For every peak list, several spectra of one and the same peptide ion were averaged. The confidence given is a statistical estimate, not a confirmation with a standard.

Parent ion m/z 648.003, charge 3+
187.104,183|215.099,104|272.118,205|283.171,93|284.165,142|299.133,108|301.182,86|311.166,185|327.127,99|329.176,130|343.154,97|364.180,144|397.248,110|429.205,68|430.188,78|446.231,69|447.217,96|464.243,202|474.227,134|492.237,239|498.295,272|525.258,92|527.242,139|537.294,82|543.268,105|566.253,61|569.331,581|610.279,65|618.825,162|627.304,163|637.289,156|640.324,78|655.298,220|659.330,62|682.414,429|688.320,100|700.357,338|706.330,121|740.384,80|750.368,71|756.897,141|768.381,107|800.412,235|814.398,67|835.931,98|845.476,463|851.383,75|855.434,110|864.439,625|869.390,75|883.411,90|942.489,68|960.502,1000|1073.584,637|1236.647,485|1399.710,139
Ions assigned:
* 187.10 = a2
* 215.10 = b2
* 272.12 = b3
* 284.17 = y2
* 299.13 = int(YY-CO)
* 327.13 = int(YY)
* 329.18 = int(GASL)
* 343.15 = b4
* 364.18 = int(SLY)
* 397.25 = y3
* 430.19 = b5
* 498.30 = y4
* 525.26 = b6-H2O
* 527.24 = int(SLYY)
* 537.29 = y9^2+
* 543.27 = b6
* 569.33 = y5
* 618.83 = y10^2+
* 682.41 = y6
* 688.32 = b7-H2O
* 700.36 = y11^2+
* 706.33 = b7
* 756.90 = y12^2+
* 800.41 = y13^2+
* 835.93 = y14^2+
* 845.48 = y7
* 851.38 = b8-H2O
* 855.43 = y15-H2O^2+
* 864.44 = y15^2+
* 869.39 = b8
* 942.49 = y8-H2O
* 960.50 = y8
* 1073.58 = y9
* 1236.65 = y10
* 1399.71 = y11
Ranked matches:
1. DVGASLYYIDYIATLHK, near certain
Modifications: none
Calculated monoisotopic mass: 1940.9884 Da
Cleavages seen: 14 of 16
Residues whose order the peaks leave open: D1-V2, H16-K17

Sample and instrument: The material is from Zea mays. Ions fragmented via CID.